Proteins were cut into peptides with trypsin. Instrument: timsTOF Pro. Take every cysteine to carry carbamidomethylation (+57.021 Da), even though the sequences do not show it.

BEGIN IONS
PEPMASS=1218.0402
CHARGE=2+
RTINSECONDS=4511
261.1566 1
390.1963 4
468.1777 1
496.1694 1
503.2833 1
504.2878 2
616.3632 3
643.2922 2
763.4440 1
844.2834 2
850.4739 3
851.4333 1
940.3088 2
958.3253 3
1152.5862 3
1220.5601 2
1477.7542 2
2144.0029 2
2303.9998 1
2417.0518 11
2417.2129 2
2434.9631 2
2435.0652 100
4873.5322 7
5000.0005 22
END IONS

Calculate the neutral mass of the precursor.
Evaluating 2 × (m/z − 1.00728) gives 2434.066 Da.

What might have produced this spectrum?
MCGFTSCNPLDTNSSFLIENK - near certain

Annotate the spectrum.
y2 261.16, y3 390.20, y4 503.28, y5 616.36, y6 763.44, y7 850.47, y10 1152.59, y13 1477.75, y19 2144.00, y20 2304.00, b4 496.17, b7 844.28, b8 958.33, b8-18 940.31, a4 468.18, precursor 2435.07

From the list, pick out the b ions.
b4, b7 and b8.

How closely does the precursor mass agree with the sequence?
Since the calculated m/z is 1218.0374, the error works out to +2.3 ppm.